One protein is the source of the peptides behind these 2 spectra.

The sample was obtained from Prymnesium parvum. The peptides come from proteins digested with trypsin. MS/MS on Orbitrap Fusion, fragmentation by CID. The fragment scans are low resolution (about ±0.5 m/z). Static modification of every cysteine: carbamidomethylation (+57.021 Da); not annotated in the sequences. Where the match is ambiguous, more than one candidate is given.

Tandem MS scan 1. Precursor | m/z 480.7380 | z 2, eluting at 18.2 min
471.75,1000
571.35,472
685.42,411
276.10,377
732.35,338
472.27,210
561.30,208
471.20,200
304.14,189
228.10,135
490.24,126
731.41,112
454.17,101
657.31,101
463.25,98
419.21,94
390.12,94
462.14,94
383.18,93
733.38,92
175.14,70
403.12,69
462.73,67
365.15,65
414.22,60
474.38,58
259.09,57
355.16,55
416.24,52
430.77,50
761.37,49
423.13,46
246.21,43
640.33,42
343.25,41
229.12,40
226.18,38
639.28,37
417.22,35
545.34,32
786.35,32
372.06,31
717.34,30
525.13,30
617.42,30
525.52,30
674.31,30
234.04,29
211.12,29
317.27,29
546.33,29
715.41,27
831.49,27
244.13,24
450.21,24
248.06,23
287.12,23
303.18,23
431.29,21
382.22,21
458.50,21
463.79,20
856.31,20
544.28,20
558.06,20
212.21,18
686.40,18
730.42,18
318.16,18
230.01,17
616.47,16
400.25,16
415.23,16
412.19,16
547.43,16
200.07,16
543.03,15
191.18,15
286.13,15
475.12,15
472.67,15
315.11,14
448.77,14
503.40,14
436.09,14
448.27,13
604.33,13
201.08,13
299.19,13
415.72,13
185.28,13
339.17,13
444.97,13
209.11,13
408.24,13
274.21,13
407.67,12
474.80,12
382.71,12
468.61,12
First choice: QASIAADER
Conf.: near certain, 99%
Peak assignments:
| m/z | ion |
|---|---|
| 175.14 | y1 |
| 304.14 | y2 |
| 419.21 | y3 |
| 490.24 | y4 |
| 561.30 | y5 |
| 674.31 | y6 |
| 761.37 | y7 |
| 471.20 | b5 |
| 657.31 | b7 |
| 786.35 | b8 |
| 544.28 | y5-NH3 |
| 382.22 | b4-H2O |
| 383.18 | b4-NH3 |
| 454.17 | b5-NH3 |
| 639.28 | b7-H2O |
| 640.33 | b7-NH3 |
| 259.09 | a3 |
| 471.75 | precursor-H2O²⁺ |

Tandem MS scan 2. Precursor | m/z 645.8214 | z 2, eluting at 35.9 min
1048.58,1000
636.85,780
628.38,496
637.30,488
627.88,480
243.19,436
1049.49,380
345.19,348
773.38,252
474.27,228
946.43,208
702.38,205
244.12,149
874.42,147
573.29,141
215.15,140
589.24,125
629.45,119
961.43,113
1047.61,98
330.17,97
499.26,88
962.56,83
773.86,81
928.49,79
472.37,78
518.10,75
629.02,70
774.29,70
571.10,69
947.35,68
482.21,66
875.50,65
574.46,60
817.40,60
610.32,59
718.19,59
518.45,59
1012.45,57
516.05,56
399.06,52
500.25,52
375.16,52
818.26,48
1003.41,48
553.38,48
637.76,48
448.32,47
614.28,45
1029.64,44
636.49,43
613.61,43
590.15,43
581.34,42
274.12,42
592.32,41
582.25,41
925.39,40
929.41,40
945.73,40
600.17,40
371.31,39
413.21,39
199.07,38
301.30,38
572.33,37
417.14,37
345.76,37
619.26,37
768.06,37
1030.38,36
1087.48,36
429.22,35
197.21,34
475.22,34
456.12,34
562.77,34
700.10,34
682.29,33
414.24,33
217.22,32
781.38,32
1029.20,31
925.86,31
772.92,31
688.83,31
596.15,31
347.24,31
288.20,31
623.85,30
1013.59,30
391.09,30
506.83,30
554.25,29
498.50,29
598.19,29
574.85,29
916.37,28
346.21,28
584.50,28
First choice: LESSTAEVETPK
Conf.: near certain, 99%
Peak assignments:
| m/z | ion |
|---|---|
| 244.12 | y2 |
| 345.19 | y3 |
| 474.27 | y4 |
| 573.29 | y5 |
| 702.38 | y6 |
| 773.38 | y7 |
| 874.42 | y8 |
| 961.43 | y9 |
| 1048.58 | y10 |
| 243.19 | b2 |
| 330.17 | b3 |
| 417.14 | b4 |
| 589.24 | b6 |
| 817.40 | b8 |
| 946.43 | b9 |
| 1047.61 | b10 |
| 928.49 | b9-H2O |
| 215.15 | a2 |
| 636.85 | precursor-H2O²⁺ |
| 475.22 | y4 M+1 |
| 574.46 | y5 M+1 |
| 590.15 | b6 M+1 |
| 875.50 | y8 M+1 |
| 929.41 | b9-H2O M+1 |
| 947.35 | b9 M+1 |
| 962.56 | y9 M+1 |
| 1049.49 | y10 M+1 |

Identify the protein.
Uncharacterized protein (AB1Y20_001093, A0AB34JCY3).

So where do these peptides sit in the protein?
QASIAADER (166-174), LESSTAEVETPK (852-863).

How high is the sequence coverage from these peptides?
They account for 21 of the protein's 1360 residues (2%).